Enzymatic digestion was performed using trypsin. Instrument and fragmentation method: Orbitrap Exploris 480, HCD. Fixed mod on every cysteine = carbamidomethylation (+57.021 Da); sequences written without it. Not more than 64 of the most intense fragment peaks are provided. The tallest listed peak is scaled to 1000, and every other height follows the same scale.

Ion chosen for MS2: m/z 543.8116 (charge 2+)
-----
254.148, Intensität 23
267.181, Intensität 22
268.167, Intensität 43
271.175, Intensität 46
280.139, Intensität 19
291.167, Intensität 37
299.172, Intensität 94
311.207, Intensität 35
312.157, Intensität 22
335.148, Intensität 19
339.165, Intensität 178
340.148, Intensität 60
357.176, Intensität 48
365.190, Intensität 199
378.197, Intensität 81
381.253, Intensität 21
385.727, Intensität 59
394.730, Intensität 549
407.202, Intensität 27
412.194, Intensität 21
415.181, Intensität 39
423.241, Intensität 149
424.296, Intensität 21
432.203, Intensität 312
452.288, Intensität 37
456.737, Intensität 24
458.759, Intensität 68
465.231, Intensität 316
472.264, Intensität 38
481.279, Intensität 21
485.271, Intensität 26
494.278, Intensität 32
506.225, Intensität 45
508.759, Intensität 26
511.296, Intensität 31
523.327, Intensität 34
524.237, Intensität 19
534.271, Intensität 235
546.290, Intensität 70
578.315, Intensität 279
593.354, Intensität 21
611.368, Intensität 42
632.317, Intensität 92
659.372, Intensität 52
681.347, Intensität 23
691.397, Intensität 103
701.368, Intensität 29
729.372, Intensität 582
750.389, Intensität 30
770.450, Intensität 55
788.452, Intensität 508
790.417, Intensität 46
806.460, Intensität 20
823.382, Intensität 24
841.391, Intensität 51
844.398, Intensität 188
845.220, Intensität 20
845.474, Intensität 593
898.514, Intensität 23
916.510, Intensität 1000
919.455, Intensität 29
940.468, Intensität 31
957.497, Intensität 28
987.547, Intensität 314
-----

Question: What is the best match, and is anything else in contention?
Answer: VAAGPLLSSSGK
How sure: 0.99

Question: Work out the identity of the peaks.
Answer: internal GPL 268.167; a4 271.175; y3 291.167; b4 299.172; y4 378.197; internal GPLL 381.253; y8-H2O 2+ 385.727; y8 2+ 394.730; y9 2+ 423.241; y10 2+ 458.759; y5 465.231; y11-H2O 2+ 485.271; y11 2+ 494.278; y6 578.315; y7 691.397; y8 788.452; y9 845.474; y10 916.510; y11 987.547
Likely co-fragmented peptide: QLDPSLPCR, 2+, precursor 543.27. Ions: y2 335.148; b3 357.176; y3 432.203; y5 632.317; y6 729.372; y7 844.398